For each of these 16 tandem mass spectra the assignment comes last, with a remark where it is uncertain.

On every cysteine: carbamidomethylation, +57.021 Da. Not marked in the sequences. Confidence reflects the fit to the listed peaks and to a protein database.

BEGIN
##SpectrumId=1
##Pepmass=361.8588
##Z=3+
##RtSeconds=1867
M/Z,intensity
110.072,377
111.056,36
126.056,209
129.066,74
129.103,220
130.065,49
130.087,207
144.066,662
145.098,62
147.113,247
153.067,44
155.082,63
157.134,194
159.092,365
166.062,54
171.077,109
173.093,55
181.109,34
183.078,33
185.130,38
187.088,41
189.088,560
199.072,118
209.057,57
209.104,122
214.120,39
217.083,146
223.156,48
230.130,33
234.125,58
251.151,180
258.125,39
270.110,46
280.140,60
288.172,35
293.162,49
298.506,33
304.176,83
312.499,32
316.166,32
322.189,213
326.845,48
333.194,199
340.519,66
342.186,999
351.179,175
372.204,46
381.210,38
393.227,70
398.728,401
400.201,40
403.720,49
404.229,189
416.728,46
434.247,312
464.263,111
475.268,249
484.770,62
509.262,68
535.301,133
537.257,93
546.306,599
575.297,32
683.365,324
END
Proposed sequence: DTALHAAAWK, 99%
Bond coverage: 9 of 9
Labelled peaks: immonium H at 110.072 | y1-H2O at 129.103 | y1-NH3 at 130.087 | internal-TA-CO at 145.098 | y1 at 147.113 | internal-TA-H2O at 155.082 | internal-AL-CO at 157.134 | immonium W at 159.092 | internal-TA at 173.093 | internal-HA-CO at 181.109 | internal-AL at 185.130 | a2 at 189.088 | b2-H2O at 199.072 | internal-HA at 209.104 | internal-AAA at 214.120 | b2 at 217.083 | internal-LH-CO at 223.156 | internal-AW-CO at 230.130 | internal-LH at 251.151 | internal-AW at 258.125 | b3-H2O at 270.110 | internal-HAA at 280.140 | y2-NH3 at 316.166 | internal-ALH at 322.189 | y2 at 333.194 | y6(2+) at 342.186 | internal-HAAA at 351.179 | internal-ALHA at 393.227 | y7(2+) at 398.728 | internal-AAAW at 400.201 | y3 at 404.229 | y8(2+) at 434.247 | y4 at 475.268 | y9(2+) at 484.770 | y5 at 546.306 | y6 at 683.365

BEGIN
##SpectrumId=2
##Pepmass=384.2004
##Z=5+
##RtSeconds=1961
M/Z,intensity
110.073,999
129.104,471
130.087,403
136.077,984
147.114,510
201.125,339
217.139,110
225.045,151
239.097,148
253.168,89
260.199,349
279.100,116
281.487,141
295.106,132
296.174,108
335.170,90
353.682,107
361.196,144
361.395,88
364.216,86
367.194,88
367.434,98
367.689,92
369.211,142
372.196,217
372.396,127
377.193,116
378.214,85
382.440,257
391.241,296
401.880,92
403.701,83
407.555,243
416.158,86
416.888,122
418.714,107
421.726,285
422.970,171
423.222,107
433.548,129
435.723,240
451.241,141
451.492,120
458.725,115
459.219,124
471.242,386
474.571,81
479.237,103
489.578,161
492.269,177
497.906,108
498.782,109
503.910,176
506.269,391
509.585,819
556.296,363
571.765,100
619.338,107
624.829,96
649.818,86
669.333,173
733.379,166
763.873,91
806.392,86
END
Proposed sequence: DLRPHNHLQHYDMLK, 99%
Bond coverage: 12 of 14
Labelled peaks: immonium H at 110.073 | y1-H2O at 129.104 | y1-NH3 at 130.087 | immonium Y at 136.077 | y1 at 147.114 | a2 at 201.125 | y2 at 260.199 | internal-YD at 279.100 | y5(2+) at 335.170 | y14(5+) at 361.196 | y14(5+) iso1 at 361.395 | b6(2+) at 367.194 | y3 at 391.241 | y6(2+) at 403.701 | internal-HYD at 416.158 | b10(3+) at 416.888 | y10(3+) at 433.548 | b7(2+) at 435.723 | y7-H2O(2+) at 458.725 | y7-NH3(2+) at 459.219 | b11(3+) at 471.242 | y11(3+) at 479.237 | b8(2+) at 492.269 | y4 at 506.269 | b12(3+) at 509.585 | b9(2+) at 556.296 | b5 at 619.338 | b10(2+) at 624.829 | y5 at 669.333 | b6 at 733.379 | b12(2+) at 763.873 | y6 at 806.392

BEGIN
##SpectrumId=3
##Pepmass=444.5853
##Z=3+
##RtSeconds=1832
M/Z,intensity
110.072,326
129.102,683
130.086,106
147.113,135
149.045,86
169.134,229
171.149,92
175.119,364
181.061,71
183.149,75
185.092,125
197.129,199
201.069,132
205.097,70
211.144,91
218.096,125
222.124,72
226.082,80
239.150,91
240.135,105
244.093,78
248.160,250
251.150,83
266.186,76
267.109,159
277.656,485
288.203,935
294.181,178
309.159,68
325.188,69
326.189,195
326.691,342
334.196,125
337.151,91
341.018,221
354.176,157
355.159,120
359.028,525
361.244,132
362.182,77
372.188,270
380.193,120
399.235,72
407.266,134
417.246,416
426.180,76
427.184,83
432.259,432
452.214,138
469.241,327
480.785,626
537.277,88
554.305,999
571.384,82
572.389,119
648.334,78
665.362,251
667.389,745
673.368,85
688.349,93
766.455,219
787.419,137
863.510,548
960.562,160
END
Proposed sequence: KQDPPVIHELR, 99%
Bond coverage: 8 of 10
Labelled peaks: immonium H at 110.072 | internal-PV-CO at 169.134 | y1 at 175.119 | internal-PV at 197.129 | b2-H2O at 239.150 | b2-NH3 at 240.135 | internal-QD at 244.093 | internal-IH at 251.150 | internal-HE at 267.109 | y4(2+) at 277.656 | y2 at 288.203 | internal-PPV at 294.181 | y5(2+) at 334.196 | b3-H2O at 354.176 | b3-NH3 at 355.159 | internal-IHE-H2O at 362.182 | b3 at 372.188 | internal-IHE at 380.193 | y3-H2O at 399.235 | internal-PPVI at 407.266 | y3 at 417.246 | y7(2+) at 432.259 | b4-NH3 at 452.214 | b4 at 469.241 | y8(2+) at 480.785 | y4-NH3 at 537.277 | y4 at 554.305 | b6-NH3 at 648.334 | b6 at 665.362 | y5 at 667.389 | internal-PPVIHE at 673.368 | y6 at 766.455 | y7 at 863.510 | y8 at 960.562

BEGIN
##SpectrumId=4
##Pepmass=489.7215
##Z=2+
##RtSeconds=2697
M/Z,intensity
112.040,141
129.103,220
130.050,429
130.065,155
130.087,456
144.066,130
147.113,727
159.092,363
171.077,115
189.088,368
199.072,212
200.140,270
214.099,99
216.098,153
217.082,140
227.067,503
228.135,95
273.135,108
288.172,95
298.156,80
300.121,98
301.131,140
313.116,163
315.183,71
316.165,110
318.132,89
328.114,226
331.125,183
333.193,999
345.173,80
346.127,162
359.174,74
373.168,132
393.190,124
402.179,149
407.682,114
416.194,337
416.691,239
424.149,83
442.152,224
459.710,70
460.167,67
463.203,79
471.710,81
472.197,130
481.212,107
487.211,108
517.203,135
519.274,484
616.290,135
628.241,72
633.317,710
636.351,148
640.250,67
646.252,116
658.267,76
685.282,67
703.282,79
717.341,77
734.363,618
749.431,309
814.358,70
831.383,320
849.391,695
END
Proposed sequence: (ac)-SDTNWWK, 99%
Bond coverage: 6 of 6
Labelled peaks: y1-H2O at 129.103 | b1 at 130.050 | y1-NH3 at 130.087 | y1 at 147.113 | immonium W at 159.092 | internal-TN at 216.098 | a2 at 217.082 | b2-H2O at 227.067 | internal-NW-CO at 273.135 | internal-NW at 301.131 | internal-DTN-H2O at 313.116 | y2-H2O at 315.183 | y2-NH3 at 316.165 | a3 at 318.132 | b3-H2O at 328.114 | internal-DTN at 331.125 | y2 at 333.193 | internal-WW-CO at 345.173 | b3 at 346.127 | y5-NH3(2+) at 359.174 | internal-WW at 373.168 | internal-TNW at 402.179 | y6-H2O(2+) at 416.194 | y6-NH3(2+) at 416.691 | b4 at 460.167 | prec-NH3(2+) at 481.212 | internal-NWW at 487.211 | internal-DTNW at 517.203 | y3 at 519.274 | y4-NH3 at 616.290 | b5-H2O at 628.241 | y4 at 633.317 | b5 at 646.252 | y5-NH3 at 717.341 | y5 at 734.363 | y6-H2O at 831.383 | y6 at 849.391

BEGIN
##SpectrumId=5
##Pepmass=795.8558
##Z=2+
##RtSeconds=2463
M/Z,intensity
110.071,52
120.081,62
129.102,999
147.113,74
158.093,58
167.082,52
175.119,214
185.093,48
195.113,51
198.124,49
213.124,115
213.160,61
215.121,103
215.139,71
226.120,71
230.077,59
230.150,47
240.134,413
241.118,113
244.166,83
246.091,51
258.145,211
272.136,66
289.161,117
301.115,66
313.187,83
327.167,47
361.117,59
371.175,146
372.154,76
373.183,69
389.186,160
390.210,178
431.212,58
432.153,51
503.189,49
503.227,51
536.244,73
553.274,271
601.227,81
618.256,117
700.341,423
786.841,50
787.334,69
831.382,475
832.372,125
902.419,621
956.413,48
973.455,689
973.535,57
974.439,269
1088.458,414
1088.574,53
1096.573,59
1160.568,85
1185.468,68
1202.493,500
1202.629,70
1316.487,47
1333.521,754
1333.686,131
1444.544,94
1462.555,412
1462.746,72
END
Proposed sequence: KEMNDAAMFYTNR, 99%
Bond coverage: 11 of 12
Labelled peaks: immonium F at 120.081 | y1-NH3 at 158.093 | y1 at 175.119 | internal-ND at 230.077 | a2 at 230.150 | b2-H2O at 240.134 | b2-NH3 at 241.118 | internal-MN at 246.091 | b2 at 258.145 | y2-NH3 at 272.136 | y2 at 289.161 | internal-NDA at 301.115 | internal-MND at 361.117 | b3-H2O at 371.175 | internal-NDAA at 372.154 | y3-NH3 at 373.183 | b3 at 389.186 | y3 at 390.210 | internal-MNDA at 432.153 | b4 at 503.227 | y4-NH3 at 536.244 | y4 at 553.274 | b5-NH3 at 601.227 | b5 at 618.256 | y5 at 700.341 | y6 at 831.382 | y7 at 902.419 | y8 at 973.455

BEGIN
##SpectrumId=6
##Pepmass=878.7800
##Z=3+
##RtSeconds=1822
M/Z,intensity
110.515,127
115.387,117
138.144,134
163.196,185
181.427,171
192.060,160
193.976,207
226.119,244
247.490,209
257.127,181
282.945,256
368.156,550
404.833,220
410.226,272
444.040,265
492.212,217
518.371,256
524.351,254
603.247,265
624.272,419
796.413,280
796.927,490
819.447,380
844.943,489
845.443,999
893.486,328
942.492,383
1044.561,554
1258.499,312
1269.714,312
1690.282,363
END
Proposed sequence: (pyro)-QQQQQQPPPPPQPQPQPPQPQPR, 90%
Bond coverage: 7 of 22
Labelled peaks: b3 at 368.156 | y7(2+) at 410.226 | b5 at 624.272 | y14(2+) at 796.413 | y7 at 819.447 | y15(2+) at 844.943 | y16(2+) at 893.486 | y9 at 1044.561

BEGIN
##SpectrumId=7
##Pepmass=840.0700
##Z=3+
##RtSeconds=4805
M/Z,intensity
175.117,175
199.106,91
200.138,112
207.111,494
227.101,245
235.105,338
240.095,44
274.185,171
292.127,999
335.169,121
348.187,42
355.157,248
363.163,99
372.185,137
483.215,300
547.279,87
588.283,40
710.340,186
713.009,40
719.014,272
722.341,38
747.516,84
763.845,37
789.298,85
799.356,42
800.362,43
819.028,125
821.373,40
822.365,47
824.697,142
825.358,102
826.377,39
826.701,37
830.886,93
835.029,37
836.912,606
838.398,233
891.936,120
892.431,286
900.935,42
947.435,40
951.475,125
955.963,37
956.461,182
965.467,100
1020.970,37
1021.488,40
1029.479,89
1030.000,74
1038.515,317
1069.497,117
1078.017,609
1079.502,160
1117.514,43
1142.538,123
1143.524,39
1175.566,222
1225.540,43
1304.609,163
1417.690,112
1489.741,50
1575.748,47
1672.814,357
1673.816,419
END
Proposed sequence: SFGAPEQQPSALEHSIQYSGEVR at M+1, 85%; alternatively anything else, 15%
Bond coverage: 17 of 22
Labelled peaks: y1 at 175.117 | internal-PE-CO at 199.106 | a2 at 207.111 | internal-PE at 227.101 | b2 at 235.105 | y2 at 274.185 | b3 at 292.127 | a4 at 335.169 | internal-PEQ at 355.157 | b4 at 363.163 | internal-PEQQ at 483.215 | y5 at 547.279 | y10(2+) at 588.283 | y6 at 710.340 | y7-NH3 at 821.373 | y15(2+) at 836.912 | y7 at 838.398 | y16-H2O(2+) at 891.936 | y16-NH3(2+) at 892.431 | y16(2+) at 900.935 | y8 at 951.475 | y17-H2O(2+) at 955.963 | y17-NH3(2+) at 956.461 | y9-NH3 at 1021.488 | b19(2+) at 1029.479 | y9 at 1038.515 | y19-NH3(2+) at 1069.497 | y19(2+) at 1078.017 | y10 at 1175.566 | y11 at 1304.609 | y12 at 1417.690 | y14 at 1575.748 | y15 at 1672.814 | y15 iso1 at 1673.816

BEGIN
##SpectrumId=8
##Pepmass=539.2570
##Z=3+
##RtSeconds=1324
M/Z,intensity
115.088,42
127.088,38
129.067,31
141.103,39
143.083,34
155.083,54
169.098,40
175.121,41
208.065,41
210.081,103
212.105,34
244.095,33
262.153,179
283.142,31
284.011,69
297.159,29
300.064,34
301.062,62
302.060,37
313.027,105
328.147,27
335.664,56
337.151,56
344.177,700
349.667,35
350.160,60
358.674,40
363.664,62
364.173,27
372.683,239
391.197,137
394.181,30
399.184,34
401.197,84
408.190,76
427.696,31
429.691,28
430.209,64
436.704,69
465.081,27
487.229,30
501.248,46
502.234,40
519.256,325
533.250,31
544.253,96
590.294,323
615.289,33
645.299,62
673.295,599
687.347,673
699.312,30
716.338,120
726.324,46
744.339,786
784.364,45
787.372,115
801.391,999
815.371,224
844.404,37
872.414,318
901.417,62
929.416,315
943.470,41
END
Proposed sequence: GRSEGGEAAGGPAQESR, 99%
Bond coverage: 13 of 16
Labelled peaks: internal-AA-CO at 115.088 | internal-GP-CO at 127.088 | internal-AG at 129.067 | internal-PA-CO at 141.103 | internal-AA at 143.083 | internal-GP at 155.083 | internal-PA at 169.098 | y1 at 175.121 | internal-GGP at 212.105 | internal-EGG at 244.095 | y2 at 262.153 | internal-AGGP at 283.142 | internal-PAQ at 297.159 | b7-H2O(2+) at 328.147 | y6-NH3(2+) at 335.664 | b7(2+) at 337.151 | y6(2+) at 344.177 | b8-H2O(2+) at 363.664 | y7-NH3(2+) at 364.173 | y3 at 391.197 | b9-H2O(2+) at 399.184 | y8(2+) at 401.197 | b9(2+) at 408.190 | b10-H2O(2+) at 427.696 | b4 at 430.209 | b10(2+) at 436.704 | b5 at 487.229 | y4-H2O at 501.248 | y4-NH3 at 502.234 | y4 at 519.256 | prec-H2O(3+) at 533.250 | b6 at 544.253 | y5 at 590.294 | a7 at 645.299 | b7 at 673.295 | y6 at 687.347 | a8 at 716.338 | b8-H2O at 726.324 | b8 at 744.339 | y8-NH3 at 784.364 | a9 at 787.372 | y8 at 801.391 | b9 at 815.371 | a11 at 901.417 | b11 at 929.416 | y10 at 943.470

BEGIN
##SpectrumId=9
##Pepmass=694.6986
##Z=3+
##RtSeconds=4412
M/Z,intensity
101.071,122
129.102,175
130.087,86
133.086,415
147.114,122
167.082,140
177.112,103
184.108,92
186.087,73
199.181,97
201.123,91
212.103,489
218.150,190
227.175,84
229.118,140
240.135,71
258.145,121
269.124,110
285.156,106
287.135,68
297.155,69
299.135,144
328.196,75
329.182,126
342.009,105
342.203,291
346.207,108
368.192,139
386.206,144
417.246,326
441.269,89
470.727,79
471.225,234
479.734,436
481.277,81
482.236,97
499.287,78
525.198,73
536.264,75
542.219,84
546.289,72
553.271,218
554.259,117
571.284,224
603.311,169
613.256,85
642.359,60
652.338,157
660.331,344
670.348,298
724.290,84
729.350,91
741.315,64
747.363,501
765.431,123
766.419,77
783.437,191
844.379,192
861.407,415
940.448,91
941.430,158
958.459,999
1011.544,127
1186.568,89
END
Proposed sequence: VGQGASAVLLDLPNSGGEAQAK, 99%
Bond coverage: 16 of 21
Labelled peaks: immonium Q at 101.071 | a2 at 129.102 | y1-NH3 at 130.087 | y1 at 147.114 | internal-PN-CO at 184.108 | internal-GQ at 186.087 | internal-LL-CO at 199.181 | y2-NH3 at 201.123 | internal-PN at 212.103 | y2 at 218.150 | internal-LL at 227.175 | internal-LD at 229.118 | internal-SAV-H2O at 240.135 | internal-SAV at 258.145 | b3 at 285.156 | internal-GASA at 287.135 | internal-PNS at 299.135 | y3-H2O at 328.196 | y3-NH3 at 329.182 | internal-LLD at 342.203 | y3 at 346.207 | y4 at 417.246 | internal-VLLD at 441.269 | y10-H2O(2+) at 470.727 | y10-NH3(2+) at 471.225 | y10(2+) at 479.734 | b6-H2O at 482.236 | internal-PNSGGE at 542.219 | y5 at 546.289 | b7-H2O at 553.271 | b7-NH3 at 554.259 | b7 at 571.284 | y6 at 603.311 | a8 at 642.359 | b8-H2O at 652.338 | y7 at 660.331 | b8 at 670.348 | y8-H2O at 729.350 | y8 at 747.363 | b9-H2O at 765.431 | b9 at 783.437 | y9-NH3 at 844.379 | y9 at 861.407 | y10-H2O at 940.448 | y10-NH3 at 941.430 | y10 at 958.459 | b11 at 1011.544 | y12 at 1186.568

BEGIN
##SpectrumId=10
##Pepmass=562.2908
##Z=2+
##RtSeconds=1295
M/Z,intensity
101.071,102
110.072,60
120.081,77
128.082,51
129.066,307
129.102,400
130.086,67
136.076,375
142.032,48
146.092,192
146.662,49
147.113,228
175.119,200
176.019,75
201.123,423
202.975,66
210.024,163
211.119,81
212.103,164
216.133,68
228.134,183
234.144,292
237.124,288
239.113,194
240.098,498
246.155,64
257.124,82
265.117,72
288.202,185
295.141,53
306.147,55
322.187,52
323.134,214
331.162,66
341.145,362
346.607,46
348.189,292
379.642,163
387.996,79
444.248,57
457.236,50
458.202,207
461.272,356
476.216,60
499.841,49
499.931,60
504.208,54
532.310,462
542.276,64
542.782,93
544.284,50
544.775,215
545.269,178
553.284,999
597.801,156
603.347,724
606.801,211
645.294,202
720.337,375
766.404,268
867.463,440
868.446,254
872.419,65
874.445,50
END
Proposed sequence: QQTYAALNSK, 99%
Bond coverage: 8 of 9
Labelled peaks: a1 at 101.071 | y1-H2O at 129.102 | y1-NH3 at 130.086 | immonium Y at 136.076 | y1 at 147.113 | y2-H2O at 216.133 | internal-LN at 228.134 | y2 at 234.144 | internal-TY-CO at 237.124 | b2-H2O at 239.113 | b2-NH3 at 240.098 | b2 at 257.124 | internal-TY at 265.117 | internal-YAA at 306.147 | y3-NH3 at 331.162 | b3-NH3 at 341.145 | y3 at 348.189 | y4-NH3 at 444.248 | y4 at 461.272 | b4-NH3 at 504.208 | y5 at 532.310 | prec-H2O(2+) at 553.284 | y6 at 603.347 | b6-H2O at 645.294 | y7 at 766.404 | y8 at 867.463 | b8-H2O at 872.419

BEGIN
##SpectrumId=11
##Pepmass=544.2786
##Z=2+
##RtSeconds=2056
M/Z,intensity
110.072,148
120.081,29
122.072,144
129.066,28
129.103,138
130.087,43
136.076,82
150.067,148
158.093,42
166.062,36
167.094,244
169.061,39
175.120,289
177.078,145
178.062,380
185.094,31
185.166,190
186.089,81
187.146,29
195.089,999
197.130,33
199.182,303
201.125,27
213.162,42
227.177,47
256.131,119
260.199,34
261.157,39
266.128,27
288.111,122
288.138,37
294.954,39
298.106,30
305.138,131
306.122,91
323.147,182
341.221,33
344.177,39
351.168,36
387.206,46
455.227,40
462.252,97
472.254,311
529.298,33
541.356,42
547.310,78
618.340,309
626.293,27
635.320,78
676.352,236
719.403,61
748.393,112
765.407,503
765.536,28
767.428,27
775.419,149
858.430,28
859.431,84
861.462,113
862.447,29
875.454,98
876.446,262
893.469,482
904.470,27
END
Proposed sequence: GHQFGVTWR, 99%
Bond coverage: 5 of 8
Labelled peaks: immonium H at 110.072 | immonium F at 120.081 | y1-NH3 at 158.093 | a2 at 167.094 | y1 at 175.120 | b2-H2O at 177.078 | b2 at 195.089 | internal-VT at 201.125 | internal-HQ at 266.128 | internal-TW at 288.138 | b3-H2O at 305.138 | b3-NH3 at 306.122 | b3 at 323.147 | y2-NH3 at 344.177 | internal-VTW at 387.206 | y3 at 462.252 | y5 at 618.340 | y6 at 765.407 | y7-H2O at 875.454 | y7-NH3 at 876.446 | y7 at 893.469

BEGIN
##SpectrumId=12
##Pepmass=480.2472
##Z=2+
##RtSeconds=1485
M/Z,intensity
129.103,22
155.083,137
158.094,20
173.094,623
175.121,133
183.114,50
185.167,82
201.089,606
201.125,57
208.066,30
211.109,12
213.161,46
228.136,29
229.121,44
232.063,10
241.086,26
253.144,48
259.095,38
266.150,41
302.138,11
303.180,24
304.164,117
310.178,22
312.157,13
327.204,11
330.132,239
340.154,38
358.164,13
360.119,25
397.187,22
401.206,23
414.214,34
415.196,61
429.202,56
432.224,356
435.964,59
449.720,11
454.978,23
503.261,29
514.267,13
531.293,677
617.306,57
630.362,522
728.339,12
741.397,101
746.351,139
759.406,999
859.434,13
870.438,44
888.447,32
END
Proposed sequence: AEEVVQER, 99%
Bond coverage: 7 of 7
Labelled peaks: y1-NH3 at 158.094 | a2 at 173.094 | y1 at 175.121 | b2 at 201.089 | internal-EV-CO at 201.125 | internal-EV-H2O at 211.109 | internal-VQ at 228.136 | internal-EV at 229.121 | internal-EE-H2O at 241.086 | internal-EE at 259.095 | y4(2+) at 266.150 | a3 at 302.138 | y2 at 304.164 | internal-VVQ at 327.204 | b3 at 330.132 | internal-EEV-H2O at 340.154 | internal-EEV at 358.164 | a4 at 401.206 | y3-H2O at 414.214 | y3-NH3 at 415.196 | b4 at 429.202 | y3 at 432.224 | y4-NH3 at 514.267 | y4 at 531.293 | y5 at 630.362 | y6-H2O at 741.397 | y6 at 759.406 | y7-H2O at 870.438 | y7 at 888.447

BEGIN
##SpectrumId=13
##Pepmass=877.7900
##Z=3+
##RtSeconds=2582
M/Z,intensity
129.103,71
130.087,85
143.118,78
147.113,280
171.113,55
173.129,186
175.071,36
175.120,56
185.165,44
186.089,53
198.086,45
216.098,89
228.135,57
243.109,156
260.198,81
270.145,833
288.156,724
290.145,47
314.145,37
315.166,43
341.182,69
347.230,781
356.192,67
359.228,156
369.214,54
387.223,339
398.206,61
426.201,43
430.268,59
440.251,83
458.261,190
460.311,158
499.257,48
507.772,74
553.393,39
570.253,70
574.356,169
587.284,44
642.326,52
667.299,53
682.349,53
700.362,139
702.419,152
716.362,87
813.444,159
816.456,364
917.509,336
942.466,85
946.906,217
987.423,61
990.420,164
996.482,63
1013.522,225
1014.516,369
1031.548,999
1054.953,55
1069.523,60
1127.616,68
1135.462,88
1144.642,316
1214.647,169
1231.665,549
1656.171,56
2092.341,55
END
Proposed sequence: SSLVAGGQLSQ(deam)GSNLSINTNQNISIK, 60%; alternatively SSLVAGGQLSQGSN(deam)LSINTNQNISIK, 35%
Labelled peaks (top candidate): y1-H2O at 129.103 | y1-NH3 at 130.087 | internal-VA-CO at 143.118 | y1 at 147.113 | internal-VA at 171.113 | b2 at 175.071 | internal-GQ at 186.089 | internal-NT-H2O at 198.086 | internal-NT at 216.098 | internal-NL at 228.135 | internal-NQ at 243.109 | y2 at 260.198 | b3-H2O at 270.145 | b3 at 288.156 | internal-AGGQ at 314.145 | internal-SNL at 315.166 | y3 at 347.230 | internal-QNI at 356.192 | a4 at 359.228 | b4-H2O at 369.214 | b4 at 387.223 | a5 at 430.268 | b5-H2O at 440.251 | b5 at 458.261 | y4 at 460.311 | y5 at 574.356 | b8-H2O at 682.349 | b8 at 700.362 | y6 at 702.419 | b9 at 813.444 | y7 at 816.456 | y8 at 917.509 | y9-NH3 at 1014.516 | y9 at 1031.548 | b12-NH3 at 1069.523 | y10-NH3 at 1127.616 | y10 at 1144.642 | y11-NH3 at 1214.647 | y11 at 1231.665

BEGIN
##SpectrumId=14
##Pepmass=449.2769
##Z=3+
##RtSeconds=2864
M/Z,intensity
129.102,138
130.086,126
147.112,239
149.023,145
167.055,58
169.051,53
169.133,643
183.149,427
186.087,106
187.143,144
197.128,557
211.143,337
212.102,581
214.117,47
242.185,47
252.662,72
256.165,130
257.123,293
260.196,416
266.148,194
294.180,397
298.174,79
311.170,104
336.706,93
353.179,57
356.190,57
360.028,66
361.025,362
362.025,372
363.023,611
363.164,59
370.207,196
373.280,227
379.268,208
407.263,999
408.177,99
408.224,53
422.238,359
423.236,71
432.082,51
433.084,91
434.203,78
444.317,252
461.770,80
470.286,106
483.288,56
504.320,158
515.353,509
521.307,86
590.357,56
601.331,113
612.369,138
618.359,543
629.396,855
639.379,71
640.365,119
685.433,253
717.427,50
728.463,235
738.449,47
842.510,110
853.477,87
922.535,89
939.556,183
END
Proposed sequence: PVPLPNVNAAILK, 99%
Bond coverage: 11 of 12
Labelled peaks: y1-H2O at 129.102 | y1-NH3 at 130.086 | y1 at 147.112 | a2 at 169.133 | internal-PL-CO at 183.149 | internal-NA at 186.087 | y3(2+) at 187.143 | b2 at 197.128 | internal-PL at 211.143 | internal-PN at 212.102 | internal-NV at 214.117 | y2-H2O at 242.185 | internal-AAI at 256.165 | internal-NAA at 257.123 | y2 at 260.196 | b3 at 294.180 | internal-PNV at 311.170 | internal-VNAA at 356.190 | internal-NAAI at 370.207 | y3 at 373.280 | a4 at 379.268 | b4 at 407.263 | internal-PLPN at 422.238 | y4 at 444.317 | y9-NH3(2+) at 461.770 | y9(2+) at 470.286 | b5 at 504.320 | y5 at 515.353 | internal-PLPNV at 521.307 | b6-NH3 at 601.331 | y6-NH3 at 612.369 | b6 at 618.359 | y6 at 629.396 | b7 at 717.427 | y7 at 728.463 | y8 at 842.510 | y9-NH3 at 922.535 | y9 at 939.556

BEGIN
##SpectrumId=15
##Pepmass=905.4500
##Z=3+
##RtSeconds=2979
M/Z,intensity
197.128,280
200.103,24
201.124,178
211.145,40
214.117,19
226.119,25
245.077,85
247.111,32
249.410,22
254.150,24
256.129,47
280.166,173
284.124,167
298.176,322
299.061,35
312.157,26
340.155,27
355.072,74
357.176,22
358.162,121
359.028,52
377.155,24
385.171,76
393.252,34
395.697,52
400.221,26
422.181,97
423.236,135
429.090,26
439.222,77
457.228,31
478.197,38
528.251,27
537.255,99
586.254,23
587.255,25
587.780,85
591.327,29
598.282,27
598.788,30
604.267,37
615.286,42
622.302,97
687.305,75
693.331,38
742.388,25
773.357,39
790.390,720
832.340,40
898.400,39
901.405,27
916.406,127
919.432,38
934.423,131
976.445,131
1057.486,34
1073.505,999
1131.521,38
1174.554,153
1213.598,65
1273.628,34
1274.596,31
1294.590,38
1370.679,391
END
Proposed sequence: EDIVM(ox)TQTPLSLPVTPGEPASISCR, 99%
Bond coverage: 16 of 24
Labelled peaks: internal-PV at 197.128 | internal-LS at 201.124 | internal-PL at 211.145 | b2 at 245.077 | internal-VM(ox) at 247.111 | internal-TPG at 256.129 | internal-PLS-H2O at 280.166 | internal-PGE at 284.124 | internal-PLS at 298.176 | b3-H2O at 340.155 | b3 at 358.162 | internal-TPGE at 385.171 | y7(2+) at 395.697 | y3 at 422.181 | b4-H2O at 439.222 | b4 at 457.228 | internal-M(ox)TQT at 478.197 | y10-H2O(2+) at 528.251 | y10(2+) at 537.255 | b5-H2O at 586.254 | y11(2+) at 587.780 | b5 at 604.267 | y5 at 622.302 | b6-H2O at 687.305 | y6 at 693.331 | y14(2+) at 742.388 | y7-NH3 at 773.357 | y7 at 790.390 | y8-H2O at 901.405 | b8-H2O at 916.406 | y8 at 919.432 | b8 at 934.423 | y9 at 976.445 | y10 at 1073.505 | y11 at 1174.554 | b11-H2O at 1213.598 | y12 at 1273.628 | y13 at 1370.679

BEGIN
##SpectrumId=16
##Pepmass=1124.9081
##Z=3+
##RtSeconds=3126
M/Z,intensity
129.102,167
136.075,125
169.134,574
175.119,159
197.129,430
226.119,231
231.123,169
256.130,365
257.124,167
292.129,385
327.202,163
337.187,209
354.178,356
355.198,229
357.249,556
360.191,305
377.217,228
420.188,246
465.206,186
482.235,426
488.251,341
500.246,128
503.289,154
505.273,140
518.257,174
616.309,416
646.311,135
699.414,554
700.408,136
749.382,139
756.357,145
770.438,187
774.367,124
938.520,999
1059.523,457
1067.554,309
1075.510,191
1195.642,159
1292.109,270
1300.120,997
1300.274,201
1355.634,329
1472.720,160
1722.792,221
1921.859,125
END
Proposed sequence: SAPVYQQPQQQPVAQSYGGYKEPAAPVSIQR, 90%
Bond coverage: 12 of 30
Labelled peaks: immonium Y at 136.075 | y1 at 175.119 | b3 at 256.130 | a4 at 327.202 | b4-H2O at 337.187 | b4 at 355.198 | internal-PVY at 360.191 | y7-NH3(2+) at 377.217 | internal-QQPQ at 482.235 | b5-H2O at 500.246 | y4 at 503.289 | b5 at 518.257 | b6 at 646.311 | y6 at 699.414 | b7-H2O at 756.357 | y7 at 770.438 | b7 at 774.367 | y9 at 938.520 | y20(2+) at 1059.523 | y10 at 1067.554

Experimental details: Source organism: Homo sapiens. Fragmentation mode: HCD.